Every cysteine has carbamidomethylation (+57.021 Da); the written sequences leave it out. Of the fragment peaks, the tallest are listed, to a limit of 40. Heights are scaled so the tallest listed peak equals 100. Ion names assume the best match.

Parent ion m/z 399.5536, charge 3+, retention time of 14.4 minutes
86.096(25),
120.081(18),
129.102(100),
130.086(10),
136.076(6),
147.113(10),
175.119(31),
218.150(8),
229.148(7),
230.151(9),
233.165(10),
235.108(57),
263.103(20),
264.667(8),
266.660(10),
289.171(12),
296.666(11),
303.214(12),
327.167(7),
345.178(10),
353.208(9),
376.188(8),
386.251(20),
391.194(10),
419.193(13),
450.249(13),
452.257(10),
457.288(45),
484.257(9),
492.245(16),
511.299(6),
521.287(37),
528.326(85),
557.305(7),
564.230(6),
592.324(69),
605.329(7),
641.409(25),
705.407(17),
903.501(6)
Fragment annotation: 175.119 (y1) | 303.214 (y2) | 450.249 (y3) | 521.287 (y4) | 592.324 (y5) | 296.666 (y5²⁺) | 705.407 (y6) | 353.208 (y6²⁺) | 484.257 (y8²⁺) | 230.151 (b2) | 345.178 (b3) | 492.245 (b4) | 605.329 (b5) | 386.251 (y3-CH4SO) | 457.288 (y4-CH4SO) | 528.326 (y5-CH4SO) | 264.667 (y5-CH4SO²⁺) | 641.409 (y6-CH4SO) | 903.501 (y8-CH4SO) | 452.257 (y8-CH4SO²⁺) | 327.167 (b3-H2O) | 376.188 (int(DFI)) | 86.096 (Imm-L/I) | 120.081 (Imm-F)
Call: TKDFIAAM[Oxidation]KR
Posterior probability: 99%
Alternatives: none in contention
Modifications: oxidation on M8
Chemical formula: C52H89N15O15S
Calculated monoisotopic mass: 1195.6383 Da
Explained intensity: 63%
Bonds covered: 8 of 9
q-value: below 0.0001
Measured neutral mass: 1195.639 Da
Order not shown by the fragments: T1-K2

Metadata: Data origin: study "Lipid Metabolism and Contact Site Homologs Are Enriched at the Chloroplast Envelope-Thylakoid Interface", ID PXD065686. The sample was prepared from Lathyrus oleraceus. Conditions of this sample: material: chloroplast membrane fraction; extract: sucrose gradient membrane fraction, in-gel tryptic digest. Proteins were cut into peptides with trypsin. Spectrometer: Orbitrap Eclipse.